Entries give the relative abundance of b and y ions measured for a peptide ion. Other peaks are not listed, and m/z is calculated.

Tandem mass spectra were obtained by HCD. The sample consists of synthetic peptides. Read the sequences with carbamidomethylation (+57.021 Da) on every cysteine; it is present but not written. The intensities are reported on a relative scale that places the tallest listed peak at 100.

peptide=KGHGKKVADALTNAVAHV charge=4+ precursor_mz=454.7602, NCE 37
[255.145:100] = y2
[326.182:78] = y3
[496.785:50] = b10^2
[425.251:33] = y4
[496.288:25] = y5
[323.183:19] = b3
[610.331:17] = y6
[553.327:16] = b11^2
[403.753:14] = b8^2
[461.267:14] = b9^2
[186.124:12] = b2
[508.299:10] = b5
[380.204:10] = b4
[711.378:8] = y7
[541.285:5] = y11^2
[118.086:5] = y1
[368.235:5] = b7^2
[806.500:5] = b8
[356.193:4] = y7^2
[603.851:4] = b12^2
[660.873:4] = b13^2
[992.564:3] = b10
[735.462:3] = b7
[921.526:3] = b9
[636.394:3] = b6
[318.701:3] = b6^2
[213.129:3] = y4^2
[331.526:2] = b10^3
[305.669:1] = y6^2
[254.653:1] = b5^2

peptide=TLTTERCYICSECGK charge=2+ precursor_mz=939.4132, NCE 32
[364.165:100] = y3
[1138.556:73] = b9
[1514.661:66] = b12
[740.270:50] = y6
[204.134:49] = y2
[580.240:43] = y5
[1298.587:34] = b10
[832.347:32] = y13^2
[1025.472:29] = b8
[215.139:24] = b2
[493.208:19] = y4
[1385.619:18] = b11
[147.113:17] = y1
[853.354:15] = y7
[1663.687:15] = y13
[1731.714:14] = b14
[888.889:14] = y14^2
[1332.549:13] = y10
[781.823:7] = y12^2
[1674.692:7] = b13
[862.409:7] = b7
[1016.418:7] = y8
[666.778:5] = y10^2
[702.378:5] = b6
[1562.640:5] = y12
[316.187:4] = b3

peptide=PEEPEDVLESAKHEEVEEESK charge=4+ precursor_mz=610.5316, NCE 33
[701.328:100] = y12^2
[234.145:97] = y2
[227.103:95] = b2
[822.392:95] = y14^2
[147.113:93] = y1
[558.246:66] = y9^2
[1115.485:56] = y9
[765.850:55] = y13^2
[978.426:48] = y8
[849.384:47] = y7
[720.341:45] = y6
[695.327:44] = y18^3
[929.439:43] = y16^2
[621.273:42] = y5
[622.294:38] = y10^2
[993.961:30] = y17^2
[871.926:30] = y15^2
[492.230:30] = y4
[363.187:28] = y3
[657.812:22] = y11^2
[356.145:14] = b3
[182.097:13] = y3^2

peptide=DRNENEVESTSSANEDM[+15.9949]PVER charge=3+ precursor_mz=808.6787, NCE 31
[758.306:100] = b6
[986.417:83] = b8
[857.375:77] = b7
[500.283:76] = y4
[1005.431:53] = y8
[762.345:41] = y6
[647.318:34] = y5
[1073.449:30] = b9
[1076.468:29] = y9
[1163.500:26] = y10
[175.119:25] = y1
[891.388:25] = y7
[1250.532:22] = y11
[304.162:19] = y2
[379.657:16] = b6^2
[493.712:16] = b8^2
[629.264:15] = b5
[429.191:14] = b7^2
[1261.529:13] = b11
[1174.497:12] = b10
[515.221:11] = b4
[1419.598:9] = b13
[1348.561:8] = b12
[315.136:6] = b5^2
[831.846:5] = b15^2
[1438.611:4] = y13
[1351.579:4] = y12
[537.228:4] = b9^2

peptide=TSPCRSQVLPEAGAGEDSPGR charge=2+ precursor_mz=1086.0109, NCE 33
[416.225:100] = y4
[916.412:21] = y10
[1142.507:20] = y12
[1255.591:18] = y13
[1255.610:18] = b11
[1029.515:16] = b9
[1755.797:12] = b17
[329.193:11] = y3
[531.252:10] = y5
[991.971:9] = y19^2
[175.119:4] = y1
[845.375:4] = y9
[602.271:4] = b5
[863.429:3] = y17^2
[1354.660:3] = y14
[1569.750:2] = y16
[1640.770:2] = b16
[1326.647:2] = b12
[1035.487:1] = y20^2
[788.353:1] = y8
[717.316:1] = y7

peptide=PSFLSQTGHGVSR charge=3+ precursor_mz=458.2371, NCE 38
[928.460:100] = y9
[418.241:88] = y4
[713.369:82] = y7
[612.321:71] = y6
[185.092:48] = b2
[555.300:36] = y5
[278.154:29] = y5^2
[464.733:29] = y9^2
[841.427:28] = y8
[175.119:27] = y1
[1041.544:21] = y10
[357.188:17] = y7^2
[332.160:17] = b3
[262.151:15] = y2
[521.275:14] = y10^2
[361.219:9] = y3
[445.245:7] = b4
[638.326:6] = y12^2
[421.217:6] = y8^2
[306.664:4] = y6^2

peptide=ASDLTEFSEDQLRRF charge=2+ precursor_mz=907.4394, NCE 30
[770.891:100] = y12^2
[719.431:66] = y5
[274.103:34] = b3
[599.304:26] = y9^2
[824.900:21] = b14^2
[714.349:14] = y11^2
[617.278:13] = b6
[828.405:12] = y13^2
[525.770:10] = y8^2
[1095.448:10] = b10
[387.187:9] = b4
[488.235:8] = b5
[322.187:7] = y2
[764.346:7] = b7
[1197.601:6] = y9

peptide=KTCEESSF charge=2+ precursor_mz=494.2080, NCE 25
[166.086:100] = y1
[822.330:90] = b7
[253.118:52] = y2
[735.298:41] = b6
[648.266:24] = b5
[519.223:15] = b4
[340.150:8] = y3
[390.181:7] = b3
[469.193:7] = y4
[230.150:6] = b2
[758.266:4] = y6
[598.235:2] = y5

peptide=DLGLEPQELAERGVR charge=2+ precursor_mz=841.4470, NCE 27
[783.934:100] = y14^2
[577.817:36] = y10^2
[727.392:8] = y13^2
[286.140:6] = b3
[175.119:6] = y1
[487.310:5] = y4
[1154.628:5] = y10
[800.474:4] = y7
[399.224:3] = b4
[1507.775:3] = b14
[528.266:3] = b5
[642.339:3] = y11^2
[331.209:2] = y3
[1351.685:1] = b12
[698.881:1] = y12^2
[882.420:1] = b8
[229.118:1] = b2
[1283.670:1] = y11
[400.741:1] = y7^2
[687.390:1] = y6
[1195.584:1] = b11
[929.516:1] = y8
[995.504:1] = b9
[1453.776:1] = y13
[616.353:1] = y5
[274.187:1] = y2
[754.391:1] = b14^2
[1066.542:1] = b10

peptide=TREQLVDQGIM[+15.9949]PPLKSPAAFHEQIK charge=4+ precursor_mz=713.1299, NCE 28
[781.938:100] = y14^2
[628.341:48] = b5
[628.343:48] = y11^2
[855.456:37] = y15^2
[727.410:30] = b6
[521.628:28] = y14^3
[1027.517:24] = b9
[514.262:24] = b9^2
[570.640:23] = y15^3
[515.257:23] = b4
[940.509:21] = y17^2
[842.437:17] = b7
[1062.051:16] = y19^2
[733.412:13] = y13^2
[1140.601:11] = b10
[644.322:10] = b11^2
[654.357:9] = y5
[314.674:9] = b5^2
[570.804:7] = b10^2
[708.370:7] = y19^3
[627.341:7] = y17^3
[970.495:7] = b8
[421.722:6] = b7^2
[364.208:6] = b6^2
[1287.636:6] = b11
[147.113:5] = y1
[401.216:5] = y6^2
[801.425:5] = y6
[327.682:5] = y5^2
[520.780:4] = y9^2
[1004.538:4] = y18^2
[911.998:4] = y16^2
[670.028:4] = y18^3
[1040.552:4] = y9
[485.751:4] = b8^2
[872.462:3] = y7
[608.334:3] = y16^3
[1127.584:3] = y10
[864.108:3] = b23^3
[436.735:3] = y7^2
[864.788:3] = y23^3
[564.296:3] = y10^2
[388.255:2] = y3
[315.171:2] = y8^3
[1111.586:2] = y20^2
[258.132:2] = b4^2
[387.199:2] = b3
[905.480:2] = b16^2
[741.393:2] = y20^3
[989.525:2] = b18^2
[260.197:1] = y2
[684.885:1] = y12^2
[258.156:1] = b2
[779.087:1] = y21^3
[489.277:1] = y13^3
[943.500:1] = y8
[821.421:1] = b22^3
[901.802:1] = b24^3
[1562.869:1] = y14
[778.407:1] = b21^3
[472.253:1] = y8^2

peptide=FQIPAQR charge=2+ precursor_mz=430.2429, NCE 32
[471.267:100] = y4
[276.134:58] = b2
[584.352:46] = y5
[175.119:11] = y1
[236.137:7] = y4^2
[712.410:5] = y6
[374.215:3] = y3
[303.178:2] = y2
[389.218:2] = b3
[292.679:1] = y5^2